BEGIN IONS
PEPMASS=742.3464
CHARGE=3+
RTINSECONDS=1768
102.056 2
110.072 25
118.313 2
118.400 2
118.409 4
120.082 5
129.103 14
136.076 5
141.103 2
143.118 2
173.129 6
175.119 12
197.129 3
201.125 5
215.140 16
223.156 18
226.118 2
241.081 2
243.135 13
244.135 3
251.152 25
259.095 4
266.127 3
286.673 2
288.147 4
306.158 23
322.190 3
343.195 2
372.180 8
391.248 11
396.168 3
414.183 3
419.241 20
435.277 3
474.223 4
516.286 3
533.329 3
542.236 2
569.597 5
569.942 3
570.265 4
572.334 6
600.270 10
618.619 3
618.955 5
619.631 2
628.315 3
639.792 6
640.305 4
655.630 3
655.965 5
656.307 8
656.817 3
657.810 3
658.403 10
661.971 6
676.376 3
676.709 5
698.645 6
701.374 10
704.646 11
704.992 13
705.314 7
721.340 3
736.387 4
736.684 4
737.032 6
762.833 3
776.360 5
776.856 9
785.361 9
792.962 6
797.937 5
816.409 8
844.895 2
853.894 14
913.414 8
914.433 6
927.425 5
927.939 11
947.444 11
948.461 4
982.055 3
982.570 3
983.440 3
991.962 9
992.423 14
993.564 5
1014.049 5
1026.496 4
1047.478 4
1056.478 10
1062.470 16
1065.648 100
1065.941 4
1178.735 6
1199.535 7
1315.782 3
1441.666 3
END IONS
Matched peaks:
175.12  y1
322.19  y2
435.28  y3
572.33  y4
286.67  y4++
701.37  y5
816.41  y6
947.44  y7
474.22  y7++
1062.47  y8
1199.54  y9
600.27  y9++
656.82  y10++
1441.67  y11
721.34  y11++
785.36  y12++
853.89  y13++
927.43  y14++
618.62  y14+++
991.96  y15++
1056.48  y16++
243.14  b2
372.18  b3
656.31  b5
913.41  b7
1026.50  b8
639.79  b10++
705.31  b11++
762.83  b12++
776.36  y12-H2O++
776.86  y12-NH3++
844.90  y13-H2O++
983.44  y15-NH3++
1047.48  y16-H2O++
215.14  a2
628.32  a5
736.68  p-NH3+++
396.17  internal EFH-H2O
414.18  internal EFH
542.24  internal EFHQ
102.06  imm E
110.07  imm H
120.08  imm F
618.96  y14+++ isotope
Possible sequences:
1. IEEFHQEIHDMDEHLFR (99%)
Mods: none
Formula: C98H141N27O31S
Precursor mass error: +7.5 ppm
Source protein: Uncharacterized protein (DEACI_0266, A0A8S0X2Z7)
Taxon: Acididesulfobacillus acetoxydans
Measured neutral mass: 2224.017 Da
Residues whose order the peaks leave open: none

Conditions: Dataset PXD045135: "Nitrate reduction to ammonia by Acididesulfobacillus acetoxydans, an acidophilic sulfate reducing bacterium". organism=Acididesulfobacillus acetoxydans. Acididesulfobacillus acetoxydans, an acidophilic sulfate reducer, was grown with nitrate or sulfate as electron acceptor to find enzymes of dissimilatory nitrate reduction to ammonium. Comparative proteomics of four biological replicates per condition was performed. Sample conditions: strain: DSM 29876; material: cells; medium: anoxic basal medium with glycerol and yeast extract; time: mid-exponential phase; treatment: nitrate as electron acceptor (20 mM nitrate). The proteins had been digested by trypsin. Peptides were fragmented with HCD and the spectra were recorded on Orbitrap Exploris 480.